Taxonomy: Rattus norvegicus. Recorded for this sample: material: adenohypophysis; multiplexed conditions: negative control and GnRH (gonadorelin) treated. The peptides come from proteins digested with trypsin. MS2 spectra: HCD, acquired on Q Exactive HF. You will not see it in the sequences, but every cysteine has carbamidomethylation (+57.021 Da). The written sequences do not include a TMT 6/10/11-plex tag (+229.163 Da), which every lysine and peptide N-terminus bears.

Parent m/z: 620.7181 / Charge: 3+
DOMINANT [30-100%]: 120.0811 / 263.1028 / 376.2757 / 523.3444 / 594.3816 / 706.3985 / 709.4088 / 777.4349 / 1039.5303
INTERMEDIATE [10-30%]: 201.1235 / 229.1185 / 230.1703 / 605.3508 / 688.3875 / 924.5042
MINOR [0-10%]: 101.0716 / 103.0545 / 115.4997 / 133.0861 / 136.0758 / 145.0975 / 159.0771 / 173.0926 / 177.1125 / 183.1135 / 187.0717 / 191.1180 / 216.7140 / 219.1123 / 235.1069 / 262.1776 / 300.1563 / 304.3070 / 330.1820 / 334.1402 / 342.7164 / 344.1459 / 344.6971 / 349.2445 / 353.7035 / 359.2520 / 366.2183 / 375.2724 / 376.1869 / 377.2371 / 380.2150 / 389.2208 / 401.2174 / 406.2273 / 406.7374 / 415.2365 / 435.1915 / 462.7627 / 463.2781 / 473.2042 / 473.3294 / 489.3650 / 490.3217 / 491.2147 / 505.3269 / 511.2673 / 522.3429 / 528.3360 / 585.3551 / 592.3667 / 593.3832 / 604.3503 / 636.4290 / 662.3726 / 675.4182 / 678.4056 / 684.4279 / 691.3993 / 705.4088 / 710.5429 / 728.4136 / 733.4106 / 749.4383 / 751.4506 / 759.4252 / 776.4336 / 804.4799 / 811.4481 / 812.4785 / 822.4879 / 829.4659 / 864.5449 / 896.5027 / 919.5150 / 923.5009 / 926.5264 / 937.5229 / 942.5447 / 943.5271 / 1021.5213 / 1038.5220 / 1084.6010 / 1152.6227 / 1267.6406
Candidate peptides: {"LQNVQIALDFLK": 0.99}
Modifications: only the fixed ones | Molecular formula: C81[13C]8H148N18[15N]2O22 | Calculated mass: 1859.1286 Da | Cleavages seen: 8 of 11 | Species: Rattus norvegicus
Assignments: 120.0811 = immonium F; 376.2757 = y1; 230.1703 = intact tag; 812.4785 = b5; 751.4506 = y4; 489.3650 = y2; 585.3551 = b3; 636.4290 = y3; 376.1869 = LDF internal; 300.1563 = ALD internal; 684.4279 = b4; 359.2520 = y1-NH3; 864.5449 = y5; 101.0716 = immonium Q